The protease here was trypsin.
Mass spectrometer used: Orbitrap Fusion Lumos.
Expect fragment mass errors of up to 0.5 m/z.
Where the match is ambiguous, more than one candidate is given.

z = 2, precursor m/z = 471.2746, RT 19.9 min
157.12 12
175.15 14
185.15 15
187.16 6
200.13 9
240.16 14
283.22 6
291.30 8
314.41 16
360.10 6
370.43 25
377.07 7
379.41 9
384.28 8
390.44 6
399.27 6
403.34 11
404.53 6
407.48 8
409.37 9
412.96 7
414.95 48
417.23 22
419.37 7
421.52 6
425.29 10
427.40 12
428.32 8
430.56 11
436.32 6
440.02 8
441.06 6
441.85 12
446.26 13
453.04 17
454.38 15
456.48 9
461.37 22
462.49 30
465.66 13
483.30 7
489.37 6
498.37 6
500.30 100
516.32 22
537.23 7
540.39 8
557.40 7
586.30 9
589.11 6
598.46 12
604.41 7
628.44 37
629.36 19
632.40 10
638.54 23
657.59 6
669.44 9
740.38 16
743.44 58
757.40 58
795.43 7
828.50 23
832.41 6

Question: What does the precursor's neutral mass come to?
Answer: A neutral mass of 940.535 Da follows from (m/z − 1.00728) × 2.

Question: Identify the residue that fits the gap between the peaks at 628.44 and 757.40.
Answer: It works out to 128.96, which fits glutamate (E) (residue mass 129.04).

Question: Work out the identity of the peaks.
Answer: 175.15 -> y(1) +R, 403.34 -> y(3) +VE, 500.30 -> y(4) +P, 628.44 -> y(5) +K, 757.40 -> y(6) +E, 379.41 -> y(6)^2, 828.50 -> y(7) +A, 414.95 -> y(7)^2, 185.15 -> b(2) +LA, 638.54 -> b(6), 483.30 -> y(4)-NH3, 740.38 -> y(6)-NH3, 425.29 -> b(4)-NH3, 157.12 -> a(2) or y(1)-H2O, 462.49 -> precursor-H2O^2, 629.36 -> y(5) M+1

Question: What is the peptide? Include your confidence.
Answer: LAEKPVER
Assignment confidence: 0.99

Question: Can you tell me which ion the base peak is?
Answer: The ion y(4) accounts for m/z 500.30: the last 4 residues (PVER), charge 1+.

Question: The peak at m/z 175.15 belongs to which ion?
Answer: m/z 175.15 is assigned as y(1), that is, the last residue (R), charge 1+.